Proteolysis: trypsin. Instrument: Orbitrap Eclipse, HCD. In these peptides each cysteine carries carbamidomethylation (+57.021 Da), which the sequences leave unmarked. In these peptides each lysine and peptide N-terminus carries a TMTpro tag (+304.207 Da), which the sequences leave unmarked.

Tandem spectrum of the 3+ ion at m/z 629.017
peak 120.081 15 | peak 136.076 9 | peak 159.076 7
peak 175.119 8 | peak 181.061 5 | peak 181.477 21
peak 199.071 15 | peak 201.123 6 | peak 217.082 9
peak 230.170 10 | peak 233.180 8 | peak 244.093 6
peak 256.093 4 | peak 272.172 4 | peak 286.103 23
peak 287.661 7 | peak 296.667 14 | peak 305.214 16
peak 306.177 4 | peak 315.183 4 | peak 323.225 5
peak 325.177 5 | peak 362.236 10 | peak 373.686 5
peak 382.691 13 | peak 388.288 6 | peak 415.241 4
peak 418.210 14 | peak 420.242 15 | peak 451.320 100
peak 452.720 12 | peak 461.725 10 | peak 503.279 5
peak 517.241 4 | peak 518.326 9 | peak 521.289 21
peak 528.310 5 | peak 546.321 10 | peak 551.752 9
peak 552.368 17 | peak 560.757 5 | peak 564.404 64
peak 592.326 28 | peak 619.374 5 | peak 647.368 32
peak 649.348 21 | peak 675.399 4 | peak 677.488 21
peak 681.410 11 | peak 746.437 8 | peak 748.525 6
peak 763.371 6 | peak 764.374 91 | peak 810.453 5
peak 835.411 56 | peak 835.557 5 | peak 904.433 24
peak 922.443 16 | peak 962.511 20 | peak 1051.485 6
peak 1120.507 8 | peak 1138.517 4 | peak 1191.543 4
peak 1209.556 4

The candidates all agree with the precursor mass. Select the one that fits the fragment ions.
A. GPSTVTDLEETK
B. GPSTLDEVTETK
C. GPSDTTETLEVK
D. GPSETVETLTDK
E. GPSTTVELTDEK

Candidate A. The b and y ion matches total 9 for A, 6 for B, 3 for C, 3 for D and 4 for E.

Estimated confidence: confident, 99%
Peak labels: 305.214 whole tag; 362.236 b1; 451.320 y1; 518.326 a3; 528.310 b3-18; 546.321 b3; 552.368 y2; 619.374 a4; 647.368 b4; 681.410 y3; 746.437 b5; 810.453 y4; 962.511 b7
Likely interfering peptide: DTAGDASESALLK/3 at m/z 629.35, with 521.289 b2; 564.404 y2; 592.326 b3; 649.348 b4; 677.488 y3; 748.525 y4; 764.374 b5; 835.411 b6; 835.557 y5; 922.443 b7; 1051.485 b8; 1138.517 b9; 1209.556 b10